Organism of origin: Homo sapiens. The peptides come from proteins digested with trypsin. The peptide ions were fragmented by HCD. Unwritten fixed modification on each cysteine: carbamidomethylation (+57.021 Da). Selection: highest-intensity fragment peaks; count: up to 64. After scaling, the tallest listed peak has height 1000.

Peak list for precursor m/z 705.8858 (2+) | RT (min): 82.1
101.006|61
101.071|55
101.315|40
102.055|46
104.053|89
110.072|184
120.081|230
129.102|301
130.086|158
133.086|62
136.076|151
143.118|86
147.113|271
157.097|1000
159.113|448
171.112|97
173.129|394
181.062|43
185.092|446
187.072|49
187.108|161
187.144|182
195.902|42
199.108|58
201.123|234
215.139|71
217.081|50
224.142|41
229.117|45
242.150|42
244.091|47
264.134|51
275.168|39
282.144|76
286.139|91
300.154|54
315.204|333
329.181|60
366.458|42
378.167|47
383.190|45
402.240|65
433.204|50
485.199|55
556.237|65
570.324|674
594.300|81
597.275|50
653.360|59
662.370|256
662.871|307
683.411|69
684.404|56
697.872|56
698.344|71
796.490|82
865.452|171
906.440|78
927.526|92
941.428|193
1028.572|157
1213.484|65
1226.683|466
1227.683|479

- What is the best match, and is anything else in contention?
  SPPTTMLLPASPAK 99%

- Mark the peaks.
  104.053 imm. M
129.102 y(1)-H2O
130.086 y(1)-NH3
147.113 y(1)
157.097 a(2)
171.112 internal PT-CO
185.092 b(2)
199.108 internal PT
201.123 y(2)-NH3
264.134 b(3)-H2O
282.144 b(3)
300.154 internal PTT
315.204 y(3)
383.190 b(4)
402.240 y(4)
570.324 y(6)
597.275 b(6)-H2O
653.360 y(13)-H2O^2
662.370 y(13)^2
662.871 y(13)^2 iso1
683.411 y(7)
796.490 y(8)
927.526 y(9)
1028.572 y(10)
1226.683 y(12)
1227.683 y(12) iso1